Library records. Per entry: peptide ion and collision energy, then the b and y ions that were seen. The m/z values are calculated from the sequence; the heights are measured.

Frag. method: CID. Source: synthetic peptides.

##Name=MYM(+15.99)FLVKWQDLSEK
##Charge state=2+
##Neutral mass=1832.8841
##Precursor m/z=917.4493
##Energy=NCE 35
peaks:
295.111(555) [b2+]
363.187(2221) [y3+]
442.146(2221) [b3+]
476.271(5556) [y4+]
589.215(1111) [b4+]
591.298(2778) [y5+]
696.880(1111) [y11++]
702.299(3889) [b5+]
719.357(2221) [y6+]
770.397(3332) [y12++]
801.367(3332) [b6+]
844.397(2778) [b13++]
851.929(1666) [y13++]
905.436(9999) [y7+]
1033.531(9999) [y8+]
1115.542(2221) [b8+]
1132.600(6664) [y9+]
1243.600(1111) [b9+]
1245.684(3332) [y10+]
1358.627(3889) [b10+]
1392.752(2221) [y11+]
1471.711(1111) [b11+]

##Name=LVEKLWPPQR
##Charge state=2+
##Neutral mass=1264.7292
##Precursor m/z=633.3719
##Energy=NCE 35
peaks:
213.160(469) [b2+]
303.178(156) [y2+]
342.202(625) [b3+]
385.234(312) [b6++]
400.230(625) [y3+]
433.760(781) [b7++]
462.774(1406) [y7++]
470.297(1250) [b4+]
482.287(312) [b8++]
497.283(9999) [y4+]
527.296(1719) [y8++]
546.316(469) [b9++]
576.830(1250) [y9++]
583.381(3593) [b5+]
683.362(6406) [y5+]
769.461(5468) [b6+]
796.446(3750) [y6+]
866.513(469) [b7+]
924.541(625) [y7+]
963.566(625) [b8+]
1053.584(937) [y8+]
1091.625(625) [b9+]

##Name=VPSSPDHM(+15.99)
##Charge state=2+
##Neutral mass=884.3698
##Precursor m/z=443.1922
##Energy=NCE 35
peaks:
166.053(200) [y1+]
197.128(1000) [b2+]
258.100(300) [y4++]
284.160(200) [b3+]
303.112(300) [y2+]
345.132(100) [y6++]
371.193(300) [b4+]
393.658(9999) [y7++]
515.192(1000) [y4+]
583.272(200) [b6+]
602.224(400) [y5+]
689.256(2500) [y6+]
720.331(400) [b7+]
786.309(500) [y7+]

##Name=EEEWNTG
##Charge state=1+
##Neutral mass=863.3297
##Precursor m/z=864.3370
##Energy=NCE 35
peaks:
388.135(789) [b3+]
477.209(1053) [y4+]
574.214(2236) [b4+]
606.252(1184) [y5+]
688.257(5131) [b5+]
735.294(395) [y6+]
789.305(9999) [b6+]

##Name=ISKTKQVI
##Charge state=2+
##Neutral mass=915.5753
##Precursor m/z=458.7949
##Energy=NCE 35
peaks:
132.102(200) [y1+]
201.123(1600) [b2+]
231.170(1000) [y2+]
279.684(200) [b5++]
329.218(600) [b3+]
343.713(300) [b6++]
359.229(5200) [y3+]
393.248(9999) [b7++]
402.253(5000) [y7++]
430.266(700) [b4+]
487.324(600) [y4+]
558.361(900) [b5+]
588.372(2900) [y5+]
686.420(1300) [b6+]
716.466(2500) [y6+]
785.488(1700) [b7+]
803.499(1899) [y7+]

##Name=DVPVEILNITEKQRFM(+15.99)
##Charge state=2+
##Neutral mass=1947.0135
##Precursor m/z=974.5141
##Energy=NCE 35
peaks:
411.224(300) [b4+]
469.223(700) [y3+]
534.779(200) [y8++]
540.266(400) [b5+]
597.281(900) [y4+]
648.342(200) [y10++]
653.350(600) [b6+]
704.884(600) [y11++]
725.376(2199) [y5+]
766.435(500) [b7+]
769.406(800) [y12++]
818.457(1899) [b14++]
854.419(1000) [y6+]
867.466(9999) [y14++]
880.477(400) [b8+]
891.991(1999) [b15++]
917.001(2500) [y15++]
955.467(2900) [y7+]
993.562(800) [b9+]
1068.551(1200) [y8+]
1094.609(200) [b10+]
1182.594(3200) [y9+]
1223.652(300) [b11+]
1295.678(2300) [y10+]
1408.762(900) [y11+]
1479.805(400) [b13+]
1537.804(400) [y12+]
1636.873(200) [y13+]
1733.925(100) [y14+]

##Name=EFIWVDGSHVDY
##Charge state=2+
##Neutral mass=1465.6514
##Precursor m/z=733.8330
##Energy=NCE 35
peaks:
277.118(1800) [b2+]
297.108(1100) [y2+]
390.202(1400) [b3+]
396.177(300) [y3+]
396.662(200) [y7++]
533.235(1000) [y4+]
536.248(200) [b9++]
539.235(1800) [y9++]
576.282(1300) [b4+]
585.783(200) [b10++]
595.777(1200) [y10++]
620.267(600) [y5+]
643.296(4399) [b11++]
669.312(400) [y11++]
675.350(2300) [b5+]
677.289(5497) [y6+]
790.377(800) [b6+]
792.316(9999) [y7+]
847.398(200) [b7+]
891.384(7997) [y8+]
934.430(500) [b8+]
1071.489(800) [b9+]
1077.464(9301) [y9+]
1170.558(2199) [b10+]
1190.548(1999) [y10+]
1285.585(1000) [b11+]

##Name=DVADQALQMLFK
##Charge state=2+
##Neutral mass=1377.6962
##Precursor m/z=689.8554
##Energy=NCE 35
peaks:
215.103(1637) [b2+]
286.140(1273) [b3+]
294.181(7636) [y2+]
390.228(364) [y6++]
401.167(1637) [b4+]
407.265(3818) [y3+]
489.776(727) [y8++]
529.225(2181) [b5+]
538.306(8725) [y4+]
547.289(1091) [y9++]
582.808(5634) [y10++]
600.262(5454) [b6+]
632.342(1455) [y11++]
666.364(9818) [y5+]
713.346(4182) [b7+]
779.448(6908) [y6+]
841.405(5273) [b8+]
850.486(5454) [y7+]
972.445(2910) [b9+]
978.544(3454) [y8+]
1085.530(9999) [b10+]
1093.571(3999) [y9+]
1164.608(3818) [y10+]
1232.598(5092) [b11+]

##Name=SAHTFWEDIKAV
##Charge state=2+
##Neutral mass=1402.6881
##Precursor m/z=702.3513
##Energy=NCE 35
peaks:
296.135(900) [b3+]
317.218(1800) [y3+]
397.183(900) [b4+]
430.302(3000) [y4+]
487.704(200) [b8++]
544.251(1899) [b5+]
545.329(1100) [y5+]
554.787(400) [y9++]
608.293(2300) [b10++]
623.317(7699) [y10++]
643.812(8700) [b11++]
658.835(400) [y11++]
674.372(1200) [y6+]
730.331(1200) [b6+]
859.373(1600) [b7+]
860.451(2900) [y7+]
974.400(6298) [b8+]
1007.520(1999) [y8+]
1087.484(9999) [b9+]
1108.567(2500) [y9+]
1215.579(800) [b10+]
1245.626(100) [y10+]

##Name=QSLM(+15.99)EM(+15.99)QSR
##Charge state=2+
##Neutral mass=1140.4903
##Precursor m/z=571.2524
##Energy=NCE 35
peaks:
175.119(5000) [y1+]
262.151(5000) [y2+]
329.182(1250) [b3+]
390.210(6249) [y3+]
407.165(6249) [y6++]
463.707(6249) [y7++]
476.217(2500) [b4+]
507.223(2500) [y8++]
537.245(8749) [y4+]
666.288(9999) [y5+]
752.295(1250) [b6+]
813.323(3750) [y6+]
880.354(2500) [b7+]
926.407(2500) [y7+]
967.386(2500) [b8+]
1013.439(2500) [y8+]

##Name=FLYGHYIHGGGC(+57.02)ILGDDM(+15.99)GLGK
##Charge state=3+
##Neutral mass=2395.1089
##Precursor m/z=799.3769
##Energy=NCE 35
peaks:
261.160(444) [b2+]
317.218(222) [y3+]
374.240(333) [y4+]
424.223(222) [b3+]
461.221(111) [y9++]
481.245(222) [b4+]
516.259(666) [b8++]
517.763(333) [y10++]
521.275(1555) [y5+]
544.769(555) [b9++]
573.280(666) [b10++]
597.778(222) [y11++]
601.791(889) [b11++]
618.303(778) [b5+]
636.302(3000) [y6+]
654.800(222) [y13++]
681.806(6113) [b12++]
683.310(1444) [y14++]
738.348(9999) [b13++]
751.329(2666) [y7+]
781.367(6000) [b6+]
808.351(4555) [y8+]
823.401(1444) [b15++]
880.914(2221) [b16++]
889.914(889) [y17++]
894.451(1111) [b7+]
921.435(6220) [y9+]
938.428(2666) [b17++]
958.443(1666) [y18++]
986.954(3776) [y19++]
1011.945(333) [b18++]
1031.510(1888) [b8+]
1034.519(1333) [y10+]
1040.456(889) [b19++]
1068.485(7997) [y20++]
1088.531(333) [b9+]
1096.998(889) [b20++]
1125.509(1000) [b21++]
1194.549(333) [y11+]
1202.574(222) [b11+]
1251.571(333) [y12+]
1308.592(333) [y13+]
1362.605(222) [b12+]
1365.614(778) [y14+]
1475.689(111) [b13+]
1615.757(111) [y16+]

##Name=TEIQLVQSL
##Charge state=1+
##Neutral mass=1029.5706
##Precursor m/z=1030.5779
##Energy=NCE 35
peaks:
344.182(400) [b3+]
446.261(100) [y4+]
472.240(700) [b4+]
559.345(700) [y5+]
585.324(3100) [b5+]
684.393(9999) [b6+]
687.404(900) [y6+]
800.488(1100) [y7+]
812.451(4499) [b7+]
899.483(6601) [b8+]

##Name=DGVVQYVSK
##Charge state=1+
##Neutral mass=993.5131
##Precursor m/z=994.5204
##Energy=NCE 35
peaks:
333.213(300) [y3+]
371.193(500) [b4+]
496.277(2700) [y4+]
499.251(700) [b5+]
624.335(1899) [y5+]
662.314(4399) [b6+]
723.404(2199) [y6+]
761.383(4199) [b7+]
822.472(300) [y7+]
848.415(1700) [b8+]
879.493(9999) [y8+]